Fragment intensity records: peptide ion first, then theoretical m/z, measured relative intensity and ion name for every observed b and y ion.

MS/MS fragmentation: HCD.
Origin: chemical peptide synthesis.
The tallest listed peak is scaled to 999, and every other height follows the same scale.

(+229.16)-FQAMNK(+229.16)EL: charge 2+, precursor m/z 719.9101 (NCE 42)
377.239 959 b_1
505.297 999 b_2
576.334 699 b_3
589.841 50 b_6(2+)
618.402 200 y_3
654.363 60 b_7(2+)
707.375 270 b_4
732.445 210 y_4
821.418 270 b_5
863.486 160 y_5
934.523 160 y_6
1062.582 100 y_7

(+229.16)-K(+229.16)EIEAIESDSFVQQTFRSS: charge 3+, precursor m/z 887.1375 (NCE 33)
294.218 40 b_1(2+)
349.183 80 y_3
358.739 320 b_2(2+)
415.281 180 b_3(2+)
479.802 649 b_4(2+)
496.251 90 y_4
515.321 999 b_5(2+)
571.863 679 b_6(2+)
587.428 20 b_1
597.299 170 y_5
636.384 719 b_7(2+)
679.900 190 b_8(2+)
716.471 30 b_2
725.358 180 y_6
737.414 679 b_9(2+)
780.930 450 b_10(2+)
829.555 40 b_3
853.416 350 y_7
854.464 270 b_11(2+)
903.998 190 b_12(2+)
952.485 270 y_8
958.597 80 b_4
968.027 90 b_13(2+)
1029.635 120 b_5
1032.057 40 b_14(2+)
1099.553 130 y_9
1142.719 50 b_6
1186.585 280 y_10
1271.761 50 b_7
1301.612 100 y_11
1388.644 190 y_12
1473.820 20 b_9
1517.687 130 y_13
1701.808 20 y_15

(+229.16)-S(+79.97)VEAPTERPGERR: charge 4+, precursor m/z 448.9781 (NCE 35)
166.114 80 y_2(2+)
175.119 669 y_1
257.484 30 y_6(3+)
307.672 30 y_5(2+)
331.220 60 y_2
366.532 819 y_9(3+)
385.723 70 y_6(2+)
390.211 150 y_10(3+)
397.169 160 b_1
450.244 90 y_7(2+)
496.237 90 b_2
500.768 350 y_8(2+)
549.294 999 y_9(2+)
584.813 200 y_10(2+)
614.337 70 y_5
625.280 440 b_3
649.334 50 y_11(2+)
696.317 90 b_4

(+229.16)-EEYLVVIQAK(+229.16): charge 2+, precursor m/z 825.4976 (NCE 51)
359.213 539 b_1
376.276 110 y_1
447.313 80 y_2
488.255 999 b_2
575.371 40 y_3
651.319 689 b_3
688.456 20 y_4
764.403 350 b_4
863.471 100 b_5

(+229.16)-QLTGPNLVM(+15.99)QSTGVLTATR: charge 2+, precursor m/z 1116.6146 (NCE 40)
175.119 290 y_1
276.167 40 y_2
347.204 110 y_3
358.229 999 b_1
448.251 70 y_4
471.313 490 b_2
561.336 80 y_5
572.361 350 b_3
629.382 240 b_4
660.404 20 y_6
717.425 160 y_7
726.435 20 b_5
818.473 100 y_8
840.478 320 b_6
905.505 100 y_9
953.562 270 b_7
1033.564 150 y_10
1052.630 200 b_8

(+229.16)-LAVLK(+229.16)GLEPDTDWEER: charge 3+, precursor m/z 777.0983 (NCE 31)
175.119 270 y_1
304.162 380 y_2
343.254 170 b_1
414.291 120 b_2
433.204 10 y_3
492.355 190 b_5(2+)
513.360 100 b_3
520.865 110 b_6(2+)
524.223 30 y_8(2+)
577.407 270 b_7(2+)
619.283 719 y_4
626.444 70 b_4
641.929 999 b_8(2+)
690.455 10 b_9(2+)
734.310 10 y_5
747.968 629 b_10(2+)
798.492 40 b_11(2+)
835.358 400 y_6
852.426 80 y_12(2+)
856.006 969 b_12(2+)
908.968 110 y_13(2+)
949.045 90 b_13(2+)
950.385 10 y_7
958.502 80 y_14(2+)
994.020 270 y_15(2+)
1013.567 340 b_14(2+)
1047.438 450 y_8
1078.088 220 b_15(2+)
1153.807 20 b_7
1176.480 90 y_9
1282.850 50 b_8
1289.564 30 y_10
1346.586 130 y_11

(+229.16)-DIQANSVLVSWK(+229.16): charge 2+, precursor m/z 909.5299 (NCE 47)
345.197 999 b_1
376.276 210 y_1
458.281 270 b_2
562.355 80 y_2
586.340 290 b_3
649.387 100 y_3
657.377 120 b_4
748.456 30 y_4
771.420 120 b_5
858.452 120 b_6
861.540 10 y_5
957.520 40 b_7
1070.604 20 b_8

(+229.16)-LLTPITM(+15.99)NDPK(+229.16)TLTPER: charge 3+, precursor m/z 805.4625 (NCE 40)
175.119 320 y_1
304.162 10 y_2
343.254 460 b_1
401.214 130 y_3
456.338 410 b_2
502.262 50 y_4
537.329 20 y_7(2+)
557.386 519 b_3
585.856 999 y_8(2+)
615.346 50 y_5
643.369 20 y_9(2+)
700.391 20 y_10(2+)
716.394 60 y_6
767.523 90 b_5
868.570 40 b_6
1015.606 150 b_7
1073.652 10 y_7
1129.649 10 b_8
1170.704 200 y_8
1244.676 10 b_9
1399.774 10 y_10

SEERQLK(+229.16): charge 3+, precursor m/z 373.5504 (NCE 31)
217.082 90 b_2
376.276 559 y_1
387.263 240 y_4(2+)
451.785 999 y_5(2+)
489.360 120 y_2
502.226 60 b_4
516.306 380 y_6(2+)
617.418 70 y_3
630.284 50 b_5

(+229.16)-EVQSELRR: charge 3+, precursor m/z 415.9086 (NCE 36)
166.114 40 y_2(2+)
175.119 999 y_1
222.656 559 y_3(2+)
287.177 40 y_4(2+)
330.693 20 y_5(2+)
331.220 130 y_2
359.213 599 b_1
394.722 50 y_6(2+)
444.257 190 y_7(2+)
458.281 460 b_2
536.303 110 b_7(2+)
573.347 20 y_4
586.340 160 b_3
660.379 70 y_5
673.372 120 b_4
788.437 40 y_6
802.414 130 b_5
915.498 20 b_6